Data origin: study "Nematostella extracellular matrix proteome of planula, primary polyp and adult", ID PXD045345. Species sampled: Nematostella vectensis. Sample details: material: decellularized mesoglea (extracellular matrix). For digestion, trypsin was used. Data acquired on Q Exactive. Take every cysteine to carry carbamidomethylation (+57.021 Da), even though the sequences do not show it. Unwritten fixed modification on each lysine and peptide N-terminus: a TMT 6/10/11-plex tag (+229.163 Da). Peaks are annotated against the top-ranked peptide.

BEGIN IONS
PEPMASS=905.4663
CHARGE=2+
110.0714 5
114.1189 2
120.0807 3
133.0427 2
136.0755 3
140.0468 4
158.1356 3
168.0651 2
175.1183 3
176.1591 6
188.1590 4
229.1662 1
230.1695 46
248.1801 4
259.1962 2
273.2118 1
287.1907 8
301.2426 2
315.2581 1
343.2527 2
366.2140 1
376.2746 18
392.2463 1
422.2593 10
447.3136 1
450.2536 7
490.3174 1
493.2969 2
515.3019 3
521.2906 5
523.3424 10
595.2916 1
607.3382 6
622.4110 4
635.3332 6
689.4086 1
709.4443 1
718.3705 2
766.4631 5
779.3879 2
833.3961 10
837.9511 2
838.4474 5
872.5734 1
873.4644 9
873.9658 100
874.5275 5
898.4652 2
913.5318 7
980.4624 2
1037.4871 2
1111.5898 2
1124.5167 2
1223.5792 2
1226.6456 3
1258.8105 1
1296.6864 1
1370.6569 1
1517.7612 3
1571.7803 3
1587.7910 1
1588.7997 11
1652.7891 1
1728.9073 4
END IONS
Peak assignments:
376.2746	y1 +K
523.3424	y2 +F
622.4110	y3 +V
709.4443	y4 +S
766.4631	y5 +G
913.5318	y6 +F
287.1907	b1 +G
450.2536	b2 +Y
521.2906	b3 +A
635.3332	b4 +N
1111.5898	y8-64
718.3705	b5-64
833.3961	b6-64
980.4624	b7-64
1037.4871	b8-64
1124.5167	b9-64
1223.5792	b10-64
1370.6569	b11-64
259.1962	a1
422.2593	a2
493.2969	a3
607.3382	a4
873.4644	parent-64^2
120.0807	Imm-F
136.0755	Imm-Y
230.1695	cleaved tag
Shortlist:
1. GYANM[+15.9949]DFGSVFK - very high
Calculated monoisotopic mass: 1808.9173 Da; Mass error: +0.4 ppm; Bond coverage: 10 of 11; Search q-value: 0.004; From protein: 3-hydroxyisobutyrate dehydrogenase (NEMVEDRAFT_v1g178116, A7RHX8)